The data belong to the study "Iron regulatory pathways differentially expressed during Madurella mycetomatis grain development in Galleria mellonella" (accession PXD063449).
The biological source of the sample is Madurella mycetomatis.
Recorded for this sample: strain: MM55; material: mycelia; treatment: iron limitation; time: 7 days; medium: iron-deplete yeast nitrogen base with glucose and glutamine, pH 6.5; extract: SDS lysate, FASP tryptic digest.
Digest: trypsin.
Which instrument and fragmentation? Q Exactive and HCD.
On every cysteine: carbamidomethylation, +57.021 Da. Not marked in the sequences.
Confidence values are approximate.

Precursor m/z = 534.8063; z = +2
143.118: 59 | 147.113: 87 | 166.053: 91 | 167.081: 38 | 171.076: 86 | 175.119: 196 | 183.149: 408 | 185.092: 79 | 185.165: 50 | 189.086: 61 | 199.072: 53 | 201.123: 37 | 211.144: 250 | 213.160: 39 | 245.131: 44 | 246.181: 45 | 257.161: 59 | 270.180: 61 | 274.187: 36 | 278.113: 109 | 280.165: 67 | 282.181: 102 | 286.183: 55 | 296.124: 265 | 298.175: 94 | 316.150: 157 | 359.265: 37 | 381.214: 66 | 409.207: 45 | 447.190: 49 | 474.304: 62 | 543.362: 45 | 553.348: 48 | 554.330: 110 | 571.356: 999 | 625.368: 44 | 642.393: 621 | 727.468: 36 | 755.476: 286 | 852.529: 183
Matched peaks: 571.36 = y(5); 642.39 = y(6); 183.15 = int(PL-28); 755.48 = y(7); 296.12 = b(3)-18; 211.14 = int(PL); 175.12 = y(1); 852.53 = y(8); 554.33 = y(5)-17; 282.18 = int(PLA); 298.18 = int(SPL); 185.09 = int(SP); 280.17 = int(SPL-18); 474.30 = y(4); 189.09 = a(2); 257.16 = y(2)-17; 286.18 = y(5)^2; 199.07 = b(2)-18; 185.17 = int(IV-28); 553.35 = y(5)-18; 409.21 = b(4)-18; 625.37 = y(6)-17; 213.16 = int(IV); 167.08 = int(SP-18); 201.12 = int(SI); 274.19 = y(2)
Candidate sequences:
1) ESPLAPSIVR [99%]
Modified residues: none
Calculated mass: 1067.5975 Da
Precursor mass error: +0.5 ppm
Backbone bonds with an ion: 7 of 9
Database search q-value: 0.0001